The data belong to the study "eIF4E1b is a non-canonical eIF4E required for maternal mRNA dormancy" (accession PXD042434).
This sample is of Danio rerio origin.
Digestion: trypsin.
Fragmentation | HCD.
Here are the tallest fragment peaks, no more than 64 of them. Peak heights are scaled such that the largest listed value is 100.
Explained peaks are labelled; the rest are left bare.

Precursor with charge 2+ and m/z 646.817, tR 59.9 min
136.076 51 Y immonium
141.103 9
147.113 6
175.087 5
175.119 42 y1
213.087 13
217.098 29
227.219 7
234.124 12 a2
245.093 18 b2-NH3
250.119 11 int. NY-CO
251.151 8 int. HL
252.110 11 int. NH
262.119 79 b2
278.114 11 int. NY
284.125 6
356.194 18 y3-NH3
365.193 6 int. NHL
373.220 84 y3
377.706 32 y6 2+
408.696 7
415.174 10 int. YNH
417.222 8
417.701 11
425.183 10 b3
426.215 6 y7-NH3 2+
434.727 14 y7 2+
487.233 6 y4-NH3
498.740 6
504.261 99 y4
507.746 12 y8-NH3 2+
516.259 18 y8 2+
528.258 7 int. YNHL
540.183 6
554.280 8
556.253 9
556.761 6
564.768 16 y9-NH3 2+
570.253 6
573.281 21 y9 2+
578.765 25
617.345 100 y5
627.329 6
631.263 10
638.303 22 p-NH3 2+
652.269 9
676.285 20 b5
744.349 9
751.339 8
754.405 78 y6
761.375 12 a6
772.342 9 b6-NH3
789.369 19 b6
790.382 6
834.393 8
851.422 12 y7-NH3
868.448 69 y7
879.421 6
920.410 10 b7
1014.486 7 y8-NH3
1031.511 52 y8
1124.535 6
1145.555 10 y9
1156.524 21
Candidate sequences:
- FNYNHLMPTR	99%
Theoretical neutral mass: 1291.6132 Da | Share of listed intensity explained: 80% | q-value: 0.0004 | Protein match: Large ribosomal subunit protein eL27 (rpl27, Q7ZV82) | Organism: Danio rerio | Precursor neutral mass: 1291.619 Da | Specificity: one end was not made by the enzyme